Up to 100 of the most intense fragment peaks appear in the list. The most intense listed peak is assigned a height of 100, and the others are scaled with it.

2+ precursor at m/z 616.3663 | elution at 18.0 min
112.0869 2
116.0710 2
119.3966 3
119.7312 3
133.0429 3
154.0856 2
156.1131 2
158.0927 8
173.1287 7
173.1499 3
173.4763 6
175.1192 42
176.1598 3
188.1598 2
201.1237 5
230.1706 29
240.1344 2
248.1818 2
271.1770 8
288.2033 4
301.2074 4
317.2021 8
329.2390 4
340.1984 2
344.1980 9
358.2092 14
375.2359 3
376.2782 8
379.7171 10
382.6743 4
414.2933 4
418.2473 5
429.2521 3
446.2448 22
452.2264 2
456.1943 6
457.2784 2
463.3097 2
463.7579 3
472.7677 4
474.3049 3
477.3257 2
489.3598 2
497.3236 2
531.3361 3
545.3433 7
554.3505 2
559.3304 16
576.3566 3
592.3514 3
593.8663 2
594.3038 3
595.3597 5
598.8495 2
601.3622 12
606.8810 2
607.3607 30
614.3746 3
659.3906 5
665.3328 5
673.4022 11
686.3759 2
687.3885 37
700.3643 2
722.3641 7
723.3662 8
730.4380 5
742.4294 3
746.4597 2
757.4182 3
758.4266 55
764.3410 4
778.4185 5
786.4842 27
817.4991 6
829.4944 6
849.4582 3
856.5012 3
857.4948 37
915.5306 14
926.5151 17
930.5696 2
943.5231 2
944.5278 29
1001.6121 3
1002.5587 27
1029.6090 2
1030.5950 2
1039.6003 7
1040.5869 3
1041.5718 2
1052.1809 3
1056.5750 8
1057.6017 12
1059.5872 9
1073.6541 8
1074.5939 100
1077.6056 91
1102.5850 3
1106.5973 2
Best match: [TMT6plex]-SELQAVSLR (confident)
Modified residues: a TMT 6/10/11-plex tag on the N-terminus
Elemental formula: C50[13C]4H95N14[15N]O17
Theoretical neutral mass: 1230.7135 Da
Precursor error: +3.7 ppm
Explained intensity: 51%
Protein match: Subunit of the ESCRT-III complex (CHLRE_04g213450v5, A0A2K3DTX2)
Location: 68-76
Stretches of unproven order: none
Peaks accounted for:
112.0869	imm R-17
158.0927	y_1-17
173.1287	int(SL-28)
175.1192	y_1
201.1237	int(SL)
230.1706	whole tag
271.1770	y_2-17
288.2033	y_2
317.2021	b_1
358.2092	y_3-17
375.2359	y_3
418.2473	a_2
446.2448	b_2
457.2784	y_4-17
474.3049	y_4
531.3361	a_3
545.3433	y_5
559.3304	b_3
607.3607	precursor-18^2
659.3906	a_4
673.4022	y_6
687.3885	b_4
758.4266	b_5
786.4842	y_7
829.4944	a_6
857.4948	b_6
915.5306	y_8
926.5151	b_7-18
944.5278	b_7
1039.6003	b_8-18
1040.5869	b_8-17
1057.6017	b_8

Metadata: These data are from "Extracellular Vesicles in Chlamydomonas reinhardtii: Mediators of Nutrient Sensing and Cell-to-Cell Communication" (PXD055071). Derived from Chlamydomonas reinhardtii. Recorded for this sample: material: extracellular vesicles from culture medium. The peptides result from digestion with trypsin. Acquisition details: instrument Orbitrap Fusion, fragmentation HCD.